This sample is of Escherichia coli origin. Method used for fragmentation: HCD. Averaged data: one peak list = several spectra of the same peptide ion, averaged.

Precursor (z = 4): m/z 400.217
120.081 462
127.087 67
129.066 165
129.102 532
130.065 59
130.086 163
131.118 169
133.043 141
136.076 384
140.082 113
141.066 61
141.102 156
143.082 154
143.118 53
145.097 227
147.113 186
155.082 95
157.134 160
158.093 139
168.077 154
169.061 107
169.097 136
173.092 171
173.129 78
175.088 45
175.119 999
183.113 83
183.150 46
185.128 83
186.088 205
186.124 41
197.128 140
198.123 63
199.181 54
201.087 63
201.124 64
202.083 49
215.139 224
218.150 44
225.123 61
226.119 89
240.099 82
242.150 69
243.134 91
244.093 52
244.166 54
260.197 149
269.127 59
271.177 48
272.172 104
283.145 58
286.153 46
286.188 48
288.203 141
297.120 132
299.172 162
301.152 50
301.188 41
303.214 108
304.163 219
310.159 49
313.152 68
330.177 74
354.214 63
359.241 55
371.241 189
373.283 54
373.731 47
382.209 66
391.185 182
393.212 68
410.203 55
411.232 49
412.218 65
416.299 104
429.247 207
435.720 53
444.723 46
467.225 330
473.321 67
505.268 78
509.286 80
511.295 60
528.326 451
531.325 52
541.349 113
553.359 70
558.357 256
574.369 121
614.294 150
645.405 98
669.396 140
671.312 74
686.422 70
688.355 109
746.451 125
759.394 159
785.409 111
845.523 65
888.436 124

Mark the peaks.
175.119 y1, 303.214 y2, 528.326 y4, 688.355 y5, 759.394 y6, 888.436 y7, 444.723 y7(2+), 330.177 b3, 429.247 b4, 299.172 b6(2+), 158.093 y1-17, 286.188 y2-17, 511.295 y4-17, 435.720 y7-18(2+), 198.123 b2-18, 313.152 b3-17, 411.232 b4-18, 412.218 b4-17, 283.145 int. SNV-18, 301.152 int. SNV, 354.214 int. PQK, 382.209 int. NVPA, 133.043 imm(C(cam))

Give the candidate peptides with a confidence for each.
KSNVPALEAC(cam)PQKR (secure, 99%)

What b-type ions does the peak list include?
b3, b4 and b6.

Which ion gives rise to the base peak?
The peak at m/z 175.119 belongs to y1, i.e. the last residue (R), charge 1+.

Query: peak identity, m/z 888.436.
The peak at m/z 888.436 comes from y7, that is, the last 7 residues (EACPQKR), charge 1+.

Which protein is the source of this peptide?
Small ribosomal subunit protein uS12 (rpsL, P0A7S3), residues 18 to 31.